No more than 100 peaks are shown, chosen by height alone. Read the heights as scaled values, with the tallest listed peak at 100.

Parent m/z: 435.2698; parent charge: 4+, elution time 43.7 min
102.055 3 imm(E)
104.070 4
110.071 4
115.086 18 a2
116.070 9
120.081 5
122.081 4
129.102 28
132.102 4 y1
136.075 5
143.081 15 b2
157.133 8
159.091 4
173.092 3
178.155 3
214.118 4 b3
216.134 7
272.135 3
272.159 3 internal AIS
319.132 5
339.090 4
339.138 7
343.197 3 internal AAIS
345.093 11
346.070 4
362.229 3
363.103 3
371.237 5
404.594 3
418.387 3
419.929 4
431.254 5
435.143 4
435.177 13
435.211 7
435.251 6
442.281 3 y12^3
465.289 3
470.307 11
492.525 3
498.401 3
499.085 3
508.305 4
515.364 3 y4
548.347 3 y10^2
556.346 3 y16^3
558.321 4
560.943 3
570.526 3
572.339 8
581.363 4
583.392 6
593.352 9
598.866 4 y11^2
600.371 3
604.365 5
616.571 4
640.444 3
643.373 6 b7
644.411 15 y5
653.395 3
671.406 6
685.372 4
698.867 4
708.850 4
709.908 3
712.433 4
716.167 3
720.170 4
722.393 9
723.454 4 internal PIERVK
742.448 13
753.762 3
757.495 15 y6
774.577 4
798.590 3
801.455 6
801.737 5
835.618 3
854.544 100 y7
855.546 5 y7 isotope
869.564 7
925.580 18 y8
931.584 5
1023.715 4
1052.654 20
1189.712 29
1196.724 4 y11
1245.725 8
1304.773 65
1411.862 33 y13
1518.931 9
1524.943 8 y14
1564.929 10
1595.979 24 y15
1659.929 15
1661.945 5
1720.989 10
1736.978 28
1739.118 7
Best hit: AAAISKTAVAPIERVKL
Certainty: 0.99
Close rivals: none found
Formula: C78H140N22O22
Mass error: -0.7 ppm
Explained intensity: 35%
Bonds covered: 13 of 16
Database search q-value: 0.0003
Observed mass: 1737.050 Da
Residues the ladder does not order: A8-V9, R14-K16

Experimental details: Source species: Bos taurus. Sample preparation did not include digestion with a protease.